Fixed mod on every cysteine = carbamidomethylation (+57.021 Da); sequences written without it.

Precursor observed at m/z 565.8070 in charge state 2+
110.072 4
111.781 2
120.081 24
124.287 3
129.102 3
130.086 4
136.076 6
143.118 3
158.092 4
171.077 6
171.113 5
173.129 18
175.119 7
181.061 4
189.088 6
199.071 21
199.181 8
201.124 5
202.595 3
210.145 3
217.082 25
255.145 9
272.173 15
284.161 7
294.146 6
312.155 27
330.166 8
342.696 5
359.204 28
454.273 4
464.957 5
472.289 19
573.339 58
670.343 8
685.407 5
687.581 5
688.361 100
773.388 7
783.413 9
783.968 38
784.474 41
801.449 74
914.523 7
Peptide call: ESILDTLSPR 0.99
Modifications: none
Molecular formula: C48H83N13O18
Mass error: +1.4 ppm
Intensity explained: 68%
Backbone bonds with an ion: 8 of 9
Organism: Homo sapiens
Neutral mass: 1129.599 Da
Peak labels:
y1 175.119
y2 272.173
y3 359.204
y4 472.289
y5 573.339
y6 688.361
y7 801.449
y8 914.523
b2 217.082
b3 330.166
y1-NH3 158.092
y2-NH3 255.145
y4-H2O 454.273
y6-H2O 670.343
b2-H2O 199.071
b3-H2O 312.155
a2 189.088
int SI-CO 173.129
int SI 201.124

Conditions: Species: Homo sapiens. The data were collected using HCD fragmentation.